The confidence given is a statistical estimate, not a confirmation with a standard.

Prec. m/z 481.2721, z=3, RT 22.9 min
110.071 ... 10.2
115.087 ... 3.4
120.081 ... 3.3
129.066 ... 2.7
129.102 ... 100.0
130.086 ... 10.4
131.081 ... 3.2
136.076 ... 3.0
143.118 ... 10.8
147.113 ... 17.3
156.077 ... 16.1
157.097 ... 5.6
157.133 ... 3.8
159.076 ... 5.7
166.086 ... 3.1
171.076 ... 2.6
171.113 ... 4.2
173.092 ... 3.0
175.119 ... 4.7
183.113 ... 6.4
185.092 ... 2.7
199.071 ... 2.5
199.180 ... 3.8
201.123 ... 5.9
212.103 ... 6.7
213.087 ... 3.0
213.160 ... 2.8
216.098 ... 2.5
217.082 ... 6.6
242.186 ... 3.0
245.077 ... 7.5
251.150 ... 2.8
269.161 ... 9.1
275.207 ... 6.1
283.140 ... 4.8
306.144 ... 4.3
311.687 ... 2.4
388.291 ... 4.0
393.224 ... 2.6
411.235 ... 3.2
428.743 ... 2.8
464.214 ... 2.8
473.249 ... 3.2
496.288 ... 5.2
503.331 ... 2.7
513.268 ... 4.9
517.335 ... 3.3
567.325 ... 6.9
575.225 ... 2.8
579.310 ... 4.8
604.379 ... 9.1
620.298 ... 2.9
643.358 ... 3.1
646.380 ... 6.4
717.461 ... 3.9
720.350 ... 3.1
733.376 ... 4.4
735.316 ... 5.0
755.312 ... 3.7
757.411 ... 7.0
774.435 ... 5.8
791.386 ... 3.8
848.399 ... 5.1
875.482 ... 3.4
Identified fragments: {"147.113": "y1 +K", "275.207": "y2 +K", "388.291": "y3 +L", "517.335": "y4 +E", "646.380": "y5 +E", "774.435": "y6 +Q", "875.482": "y7 +T", "579.310": "y10 2+ +PNA", "643.358": "y11 2+ +K", "157.097": "b2 +GV", "496.288": "b5 +KPN", "567.325": "b6 +A", "130.086": "y1-NH3", "757.411": "y6-NH3", "183.113": "b4-NH3 2+", "129.102": "a2", "173.092": "int. AT", "212.103": "int. PN", "242.186": "int. LK", "283.140": "int. PNA", "411.235": "int. KPNA"}
What it could be:
1) GVKPNATQEELKK (near certain, 99%)
Mass error: +0.6 ppm
Matched intensity: 53%
Bonds covered: 10 of 12
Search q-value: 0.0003
Precursor neutral mass: 1440.794 Da
Peptide ends: one end was not made by the enzyme

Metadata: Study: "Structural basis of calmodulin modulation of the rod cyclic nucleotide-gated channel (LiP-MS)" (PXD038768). Sample species: Bos taurus. Experimental condition: material: rod outer segment membranes. Enzyme: trypsin. Peptides were fragmented with HCD and the spectra were recorded on Orbitrap Exploris 480.